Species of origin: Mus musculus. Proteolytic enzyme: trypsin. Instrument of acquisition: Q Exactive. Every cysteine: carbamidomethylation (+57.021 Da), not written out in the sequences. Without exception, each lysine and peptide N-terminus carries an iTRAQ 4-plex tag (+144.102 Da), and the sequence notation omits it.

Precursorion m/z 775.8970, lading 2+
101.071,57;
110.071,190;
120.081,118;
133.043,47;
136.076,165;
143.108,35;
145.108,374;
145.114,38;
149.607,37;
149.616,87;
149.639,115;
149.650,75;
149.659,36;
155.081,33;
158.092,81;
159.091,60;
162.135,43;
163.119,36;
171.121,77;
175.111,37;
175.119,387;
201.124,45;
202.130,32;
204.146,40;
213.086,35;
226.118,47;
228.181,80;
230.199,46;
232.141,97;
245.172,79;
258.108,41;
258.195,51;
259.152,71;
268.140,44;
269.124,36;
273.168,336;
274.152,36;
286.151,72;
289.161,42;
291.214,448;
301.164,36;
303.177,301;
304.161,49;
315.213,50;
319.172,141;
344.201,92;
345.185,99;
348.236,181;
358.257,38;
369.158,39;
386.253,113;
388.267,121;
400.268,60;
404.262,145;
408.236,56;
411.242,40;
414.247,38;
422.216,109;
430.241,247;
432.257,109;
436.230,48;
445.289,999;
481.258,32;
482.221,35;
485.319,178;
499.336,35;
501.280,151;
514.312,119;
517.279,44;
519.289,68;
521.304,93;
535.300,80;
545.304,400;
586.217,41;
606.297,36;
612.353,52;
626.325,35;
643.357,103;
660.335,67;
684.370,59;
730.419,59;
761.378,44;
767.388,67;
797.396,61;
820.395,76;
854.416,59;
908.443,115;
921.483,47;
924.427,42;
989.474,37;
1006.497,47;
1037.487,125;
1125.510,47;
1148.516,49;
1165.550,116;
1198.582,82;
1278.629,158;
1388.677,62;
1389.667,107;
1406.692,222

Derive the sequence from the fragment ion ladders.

The neutral mass calculated from the precursor m/z 775.8970 and charge 2+ is 1549.779 Da.

Beginning at water plus a proton (19.018), read the y ions from the C-terminus:
y1 175.119: +156.101 = R
y2 303.177: +128.058 = Q
y4 545.304: +242.127 = possibly E + L/I (order not shown)
y5 660.335: +115.031 = D
y6 761.378: +101.043 = T
y7 908.443: +147.065 = F
y8 1037.487: +129.044 = E
y9 1165.550: +128.063 = Q
y10 1278.629: +113.079 = L/I
From the last y ion to the intact peptide (MH+): 272.16 = Q with the terminal +144.10

b-ion ladder, read starting at the N-terminus, from a single proton (1.007):
b1 273.168: +272.161 = Q with the terminal +144.10
b2 386.253: +113.085 = L/I
b3 514.312: +128.059 = Q
b4 643.357: +129.045 = E
b? 1006.497: +363.140 = a gap, left open

So far the sequence reads QLQEFTD[242.127]QR, with masses in place of the unread parts. L = Leu or Ile.

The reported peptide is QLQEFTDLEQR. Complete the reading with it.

LE accounts for the 242.127 gap (calc. 242.127).
Whole peptide: calculated 1549.786 Da, measured 1549.779.

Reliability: almost certain
Peak labels:
| m/z | ion |
|---|---|
| 175.12 | y1 |
| 303.18 | y2 |
| 545.30 | y4 |
| 660.34 | y5 |
| 761.38 | y6 |
| 908.44 | y7 |
| 1037.49 | y8 |
| 1165.55 | y9 |
| 1278.63 | y10 |
| 273.17 | b1 |
| 386.25 | b2 |
| 514.31 | b3 |
| 643.36 | b4 |
| 1006.50 | b7 |
| 158.09 | y1-NH3 |
| 286.15 | y2-NH3 |
| 1148.52 | y9-NH3 |
| 626.33 | b4-NH3 |
| 989.47 | b7-NH3 |
| 245.17 | a1 |
| 358.26 | a2 |
| 767.39 | precursor-NH3++ |
| 101.07 | Q immonium |
| 120.08 | F immonium |
| 145.11 | whole tag |